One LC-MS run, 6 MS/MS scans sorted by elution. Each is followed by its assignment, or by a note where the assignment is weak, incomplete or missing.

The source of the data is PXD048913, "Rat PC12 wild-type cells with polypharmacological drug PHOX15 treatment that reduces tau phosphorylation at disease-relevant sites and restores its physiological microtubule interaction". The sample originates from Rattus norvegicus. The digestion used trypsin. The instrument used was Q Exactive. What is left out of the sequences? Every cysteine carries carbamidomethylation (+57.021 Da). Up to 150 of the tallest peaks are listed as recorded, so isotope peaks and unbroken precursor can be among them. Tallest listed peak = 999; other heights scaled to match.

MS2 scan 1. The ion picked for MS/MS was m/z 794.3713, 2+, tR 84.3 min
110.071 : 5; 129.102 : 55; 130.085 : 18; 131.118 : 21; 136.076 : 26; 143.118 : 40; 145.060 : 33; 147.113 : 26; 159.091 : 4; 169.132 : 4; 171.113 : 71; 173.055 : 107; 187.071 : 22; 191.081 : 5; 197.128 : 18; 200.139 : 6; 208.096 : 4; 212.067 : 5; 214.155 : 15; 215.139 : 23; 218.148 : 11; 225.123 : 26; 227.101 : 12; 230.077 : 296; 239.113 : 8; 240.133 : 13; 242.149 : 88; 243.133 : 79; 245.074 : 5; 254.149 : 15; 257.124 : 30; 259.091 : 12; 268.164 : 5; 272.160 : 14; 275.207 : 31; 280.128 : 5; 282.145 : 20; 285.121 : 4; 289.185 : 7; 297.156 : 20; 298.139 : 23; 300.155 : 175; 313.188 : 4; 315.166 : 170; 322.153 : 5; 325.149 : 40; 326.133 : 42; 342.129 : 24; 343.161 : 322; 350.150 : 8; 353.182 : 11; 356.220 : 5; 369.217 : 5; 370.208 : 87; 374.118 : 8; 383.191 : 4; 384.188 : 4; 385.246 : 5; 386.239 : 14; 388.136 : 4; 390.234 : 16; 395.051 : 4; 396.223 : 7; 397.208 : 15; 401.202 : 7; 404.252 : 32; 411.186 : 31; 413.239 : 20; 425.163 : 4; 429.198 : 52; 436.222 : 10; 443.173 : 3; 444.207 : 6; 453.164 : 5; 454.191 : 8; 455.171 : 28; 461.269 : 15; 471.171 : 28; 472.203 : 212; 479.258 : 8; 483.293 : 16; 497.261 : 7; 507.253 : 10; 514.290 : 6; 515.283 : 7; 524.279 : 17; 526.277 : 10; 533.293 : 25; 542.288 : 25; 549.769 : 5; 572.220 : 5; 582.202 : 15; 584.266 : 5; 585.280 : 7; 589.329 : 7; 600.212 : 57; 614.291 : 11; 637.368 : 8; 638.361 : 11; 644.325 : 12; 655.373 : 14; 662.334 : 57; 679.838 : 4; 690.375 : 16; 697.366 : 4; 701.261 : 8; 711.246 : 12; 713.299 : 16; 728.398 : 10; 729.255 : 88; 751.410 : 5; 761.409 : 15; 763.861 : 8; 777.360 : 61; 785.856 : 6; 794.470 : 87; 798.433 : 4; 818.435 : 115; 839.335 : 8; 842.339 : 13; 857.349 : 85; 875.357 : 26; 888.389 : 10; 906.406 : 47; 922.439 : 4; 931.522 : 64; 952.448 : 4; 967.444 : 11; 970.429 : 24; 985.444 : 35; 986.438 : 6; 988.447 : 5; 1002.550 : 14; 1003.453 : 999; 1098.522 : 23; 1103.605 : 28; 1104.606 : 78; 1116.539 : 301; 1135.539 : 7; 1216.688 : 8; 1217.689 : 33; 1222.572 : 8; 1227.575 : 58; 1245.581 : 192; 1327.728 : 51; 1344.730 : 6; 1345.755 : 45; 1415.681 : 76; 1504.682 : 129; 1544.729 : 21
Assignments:
147.113  y1
1116.539  y10
1245.581  y11
1415.681  y13
173.055  b2
343.161  b4
472.203  b5
129.102  y1-H2O
130.085  y1-NH3
1098.522  y10-H2O
549.769  y10-H2O^2
1227.575  y11-H2O
614.291  y11-H2O^2
325.149  b4-H2O
454.191  b5-H2O
145.060  a2
315.166  a4
444.207  a5
785.856  parent-NH3^2
268.164  int. LGP
282.145  int. VAE-H2O
300.155  int. VAE
383.191  int. DLGP
388.136  int. EEE
429.198  int. VAEE
Proposed peptide: DGVAEEEETVDLGPK - fairly high
Further peaks fit a co-eluting peptide: IQQLTALGATQATAKA [z=2] - y2 218.148, b2 242.149, y3 289.185, b3 370.208, y4 390.234, y5 461.269, b4 483.293, y6 589.329, b6 655.373, y7 690.375, y8 761.409, y9 818.435, y10 931.522, y11 1002.550, y12 1103.605, y13 1216.688

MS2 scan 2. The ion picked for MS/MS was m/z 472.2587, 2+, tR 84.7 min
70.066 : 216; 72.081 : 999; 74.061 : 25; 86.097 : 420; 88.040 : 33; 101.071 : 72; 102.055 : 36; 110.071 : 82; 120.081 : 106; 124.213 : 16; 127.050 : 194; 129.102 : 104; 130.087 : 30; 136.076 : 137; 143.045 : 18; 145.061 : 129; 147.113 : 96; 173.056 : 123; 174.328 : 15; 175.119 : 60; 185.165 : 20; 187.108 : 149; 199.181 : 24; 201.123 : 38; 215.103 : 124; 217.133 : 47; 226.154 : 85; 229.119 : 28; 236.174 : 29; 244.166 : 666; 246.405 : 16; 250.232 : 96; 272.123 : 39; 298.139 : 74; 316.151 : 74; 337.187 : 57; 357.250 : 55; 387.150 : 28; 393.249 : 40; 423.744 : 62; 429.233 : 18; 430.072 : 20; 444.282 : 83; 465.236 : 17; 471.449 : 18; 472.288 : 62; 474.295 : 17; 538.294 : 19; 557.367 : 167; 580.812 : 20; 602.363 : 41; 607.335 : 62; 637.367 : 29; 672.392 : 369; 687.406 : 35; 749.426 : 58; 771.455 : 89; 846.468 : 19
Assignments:
147.113  y1
244.166  y2
357.250  y3
444.282  y4
557.367  y5
672.392  y6
771.455  y7
173.056  b2
272.123  b3
387.150  b4
129.102  y1-H2O
130.087  y1-NH3
226.154  y2-H2O
145.061  a2
187.108  int. DV-CO
201.123  int. LS
215.103  int. DV
229.119  int. DL
298.139  int. DLS-H2O
316.151  int. DLS
429.233  int. DLSL
70.066  immonium P
72.081  immonium V
86.097  immonium L/I
88.040  immonium D
Proposed peptide: GDVDLSLPK - low; or GDVDISLPK - low
The I/L forms fit the peaks equally well.

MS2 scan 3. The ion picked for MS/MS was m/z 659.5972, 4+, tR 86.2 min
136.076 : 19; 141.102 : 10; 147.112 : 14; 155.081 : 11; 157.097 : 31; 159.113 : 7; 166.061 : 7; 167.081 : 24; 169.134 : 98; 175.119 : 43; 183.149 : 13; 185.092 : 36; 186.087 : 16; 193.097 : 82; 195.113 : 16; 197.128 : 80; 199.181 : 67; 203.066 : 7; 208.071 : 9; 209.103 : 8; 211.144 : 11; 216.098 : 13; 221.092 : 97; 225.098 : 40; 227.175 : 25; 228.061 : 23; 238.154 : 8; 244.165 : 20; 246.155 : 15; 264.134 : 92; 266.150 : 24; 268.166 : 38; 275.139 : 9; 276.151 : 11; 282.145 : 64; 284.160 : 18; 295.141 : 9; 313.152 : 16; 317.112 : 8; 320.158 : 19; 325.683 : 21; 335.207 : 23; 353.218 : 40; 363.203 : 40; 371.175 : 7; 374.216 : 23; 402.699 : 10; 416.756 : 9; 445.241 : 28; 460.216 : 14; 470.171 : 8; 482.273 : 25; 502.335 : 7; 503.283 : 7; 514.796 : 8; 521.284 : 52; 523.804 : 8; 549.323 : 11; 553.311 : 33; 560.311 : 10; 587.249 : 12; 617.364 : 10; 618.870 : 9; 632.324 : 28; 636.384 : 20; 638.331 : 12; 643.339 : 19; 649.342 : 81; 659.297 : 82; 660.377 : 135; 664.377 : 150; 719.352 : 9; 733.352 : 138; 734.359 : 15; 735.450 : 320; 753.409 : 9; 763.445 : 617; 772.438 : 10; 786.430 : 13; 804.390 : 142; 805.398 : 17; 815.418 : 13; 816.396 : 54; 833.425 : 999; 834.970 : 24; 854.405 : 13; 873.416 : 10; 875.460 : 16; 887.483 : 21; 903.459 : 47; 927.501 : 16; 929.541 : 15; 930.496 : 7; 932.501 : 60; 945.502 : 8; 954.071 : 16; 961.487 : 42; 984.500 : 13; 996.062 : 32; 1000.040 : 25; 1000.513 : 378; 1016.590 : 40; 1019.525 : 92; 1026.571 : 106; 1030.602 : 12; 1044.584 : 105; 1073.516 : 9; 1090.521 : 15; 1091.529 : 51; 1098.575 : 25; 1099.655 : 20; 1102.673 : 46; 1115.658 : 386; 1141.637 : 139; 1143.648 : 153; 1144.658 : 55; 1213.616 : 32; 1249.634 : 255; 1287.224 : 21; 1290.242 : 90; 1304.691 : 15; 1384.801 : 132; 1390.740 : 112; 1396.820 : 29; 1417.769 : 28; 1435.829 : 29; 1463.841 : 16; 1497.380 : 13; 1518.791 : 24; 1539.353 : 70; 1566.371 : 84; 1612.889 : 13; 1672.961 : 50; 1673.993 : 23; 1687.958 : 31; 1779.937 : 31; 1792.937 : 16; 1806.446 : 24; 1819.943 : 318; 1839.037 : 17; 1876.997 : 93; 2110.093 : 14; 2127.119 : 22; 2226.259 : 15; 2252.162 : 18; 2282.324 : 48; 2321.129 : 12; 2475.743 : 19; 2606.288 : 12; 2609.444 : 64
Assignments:
175.119  y1
560.311  y5
1030.602  y9
1384.801  y12
834.970  y14^2
1839.037  y16
1000.040  y17^2
2127.119  y18
225.098  b2
2110.093  y18-NH3
Proposed peptide: SHGQVQCVAFHPTRPFLLVASQR - fairly high
Further peaks fit a co-eluting peptide: VPERAPLPPSVPSQFQAR [z=3] - b2 197.128, y2 246.155, y3 374.216, b4 482.273, y4 521.284, b5 553.311, y5 649.342, b7 763.445, y7 833.425, y9 1019.525, b10 1044.584, b11 1143.648, y16 1779.937, y17 1876.997

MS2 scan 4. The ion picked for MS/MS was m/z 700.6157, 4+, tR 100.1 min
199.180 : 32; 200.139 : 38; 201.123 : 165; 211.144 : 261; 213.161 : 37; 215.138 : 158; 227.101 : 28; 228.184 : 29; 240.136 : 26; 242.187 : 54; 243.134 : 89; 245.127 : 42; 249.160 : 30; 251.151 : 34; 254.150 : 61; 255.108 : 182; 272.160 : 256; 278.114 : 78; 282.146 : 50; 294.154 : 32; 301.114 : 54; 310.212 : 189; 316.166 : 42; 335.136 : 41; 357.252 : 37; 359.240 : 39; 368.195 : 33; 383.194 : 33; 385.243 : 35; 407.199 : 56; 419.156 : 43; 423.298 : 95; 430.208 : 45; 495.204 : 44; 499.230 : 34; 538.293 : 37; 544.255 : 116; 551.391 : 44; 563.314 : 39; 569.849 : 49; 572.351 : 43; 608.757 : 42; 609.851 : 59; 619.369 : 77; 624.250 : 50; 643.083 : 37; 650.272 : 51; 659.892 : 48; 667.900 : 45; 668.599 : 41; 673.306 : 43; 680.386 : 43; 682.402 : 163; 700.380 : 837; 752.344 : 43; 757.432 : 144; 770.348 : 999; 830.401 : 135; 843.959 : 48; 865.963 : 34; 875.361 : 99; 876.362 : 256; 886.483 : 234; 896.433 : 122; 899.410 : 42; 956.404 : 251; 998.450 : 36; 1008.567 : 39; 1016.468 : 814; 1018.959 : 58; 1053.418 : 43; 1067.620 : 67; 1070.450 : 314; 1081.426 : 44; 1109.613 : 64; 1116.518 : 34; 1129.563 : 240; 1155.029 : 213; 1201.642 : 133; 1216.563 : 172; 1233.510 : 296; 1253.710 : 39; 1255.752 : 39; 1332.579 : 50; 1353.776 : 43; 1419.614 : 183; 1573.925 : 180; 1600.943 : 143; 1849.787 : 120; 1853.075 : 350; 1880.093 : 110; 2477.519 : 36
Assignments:
407.199  y3
544.255  y4
673.306  y5
770.348  y6
899.410  y7
956.404  y8
1070.450  y9
1233.510  y10
1332.579  y11
1419.614  y12
215.138  b2
752.344  y6-H2O
1053.418  y9-NH3
608.757  y10-NH3^2
1129.563  y20-H2O^2
682.402  b13-NH3^2
301.114  int. NGE
310.212  int. PLV
316.166  int. PFA
335.136  int. YNG
423.298  int. PLVL
430.208  int. PFAN
551.391  int. PLVLK
Proposed peptide: LTPLVLKPFANSVSVYNGEPEHMEK - fairly high

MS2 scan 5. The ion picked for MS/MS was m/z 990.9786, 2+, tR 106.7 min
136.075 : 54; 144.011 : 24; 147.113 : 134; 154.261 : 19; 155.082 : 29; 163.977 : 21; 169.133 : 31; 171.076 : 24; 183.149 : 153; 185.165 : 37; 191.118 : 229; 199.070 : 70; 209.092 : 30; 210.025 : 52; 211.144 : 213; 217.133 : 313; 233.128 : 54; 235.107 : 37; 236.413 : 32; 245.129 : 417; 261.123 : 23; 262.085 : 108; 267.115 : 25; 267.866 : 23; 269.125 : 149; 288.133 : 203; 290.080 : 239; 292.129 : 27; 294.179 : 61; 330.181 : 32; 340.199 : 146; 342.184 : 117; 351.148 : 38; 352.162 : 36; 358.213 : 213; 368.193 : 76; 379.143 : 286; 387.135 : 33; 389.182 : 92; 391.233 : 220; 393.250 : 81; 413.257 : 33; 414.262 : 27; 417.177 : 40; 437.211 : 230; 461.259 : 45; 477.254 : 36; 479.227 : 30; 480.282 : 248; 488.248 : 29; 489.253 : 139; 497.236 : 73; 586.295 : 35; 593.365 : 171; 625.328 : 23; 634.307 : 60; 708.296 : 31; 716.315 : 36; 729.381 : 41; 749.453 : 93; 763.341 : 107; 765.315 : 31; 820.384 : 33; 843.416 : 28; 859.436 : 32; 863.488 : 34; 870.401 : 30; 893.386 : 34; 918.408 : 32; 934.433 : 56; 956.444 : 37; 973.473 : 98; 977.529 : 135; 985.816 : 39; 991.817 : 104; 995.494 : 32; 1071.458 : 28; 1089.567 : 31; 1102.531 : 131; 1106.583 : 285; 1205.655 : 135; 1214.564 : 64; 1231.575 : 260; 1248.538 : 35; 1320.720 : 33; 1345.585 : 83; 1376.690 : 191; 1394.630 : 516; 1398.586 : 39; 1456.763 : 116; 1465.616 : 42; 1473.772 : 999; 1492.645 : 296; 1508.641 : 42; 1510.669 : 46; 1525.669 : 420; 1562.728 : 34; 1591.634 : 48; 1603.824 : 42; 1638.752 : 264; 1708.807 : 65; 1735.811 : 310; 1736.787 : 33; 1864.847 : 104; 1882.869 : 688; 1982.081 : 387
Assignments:
147.113  y1
393.250  y3
480.282  y4
593.365  y5
749.453  y7
863.488  y8
977.529  y9
1106.583  y10
1205.655  y11
1473.772  y14
379.143  b3
1089.567  y10-NH3
1456.763  y14-NH3
191.118  a2
351.148  a3
269.125  int. PGN
368.193  int. PGNV
387.135  int. CEP
497.236  int. PGNVE
Proposed peptide: AFCEPGNVENNGVLSFVK - high

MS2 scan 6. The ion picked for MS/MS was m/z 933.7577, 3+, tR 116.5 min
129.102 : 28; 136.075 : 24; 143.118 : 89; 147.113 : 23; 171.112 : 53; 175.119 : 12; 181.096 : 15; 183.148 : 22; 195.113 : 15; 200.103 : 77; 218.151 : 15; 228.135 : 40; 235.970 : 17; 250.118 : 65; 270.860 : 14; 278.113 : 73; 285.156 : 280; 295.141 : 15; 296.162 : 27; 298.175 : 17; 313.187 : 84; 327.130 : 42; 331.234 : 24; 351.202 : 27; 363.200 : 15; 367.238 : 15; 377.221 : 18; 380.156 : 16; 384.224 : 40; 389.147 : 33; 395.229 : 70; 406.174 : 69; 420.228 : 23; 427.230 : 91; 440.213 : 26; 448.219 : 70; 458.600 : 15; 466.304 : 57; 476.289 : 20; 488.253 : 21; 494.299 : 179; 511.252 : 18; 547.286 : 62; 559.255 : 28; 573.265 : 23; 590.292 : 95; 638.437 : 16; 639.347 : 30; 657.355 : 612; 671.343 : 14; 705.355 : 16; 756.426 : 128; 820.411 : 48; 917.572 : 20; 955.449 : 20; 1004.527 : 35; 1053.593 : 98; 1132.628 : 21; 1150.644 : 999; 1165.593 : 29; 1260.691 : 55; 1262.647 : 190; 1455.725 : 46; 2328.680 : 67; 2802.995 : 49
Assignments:
175.119  y1
363.200  y3
705.355  y6
955.449  y8
1165.593  y10
1262.647  y11
136.075  immonium Y
Proposed peptide: DSNQFHATCLDTFPPISYLNDTSR - fairly high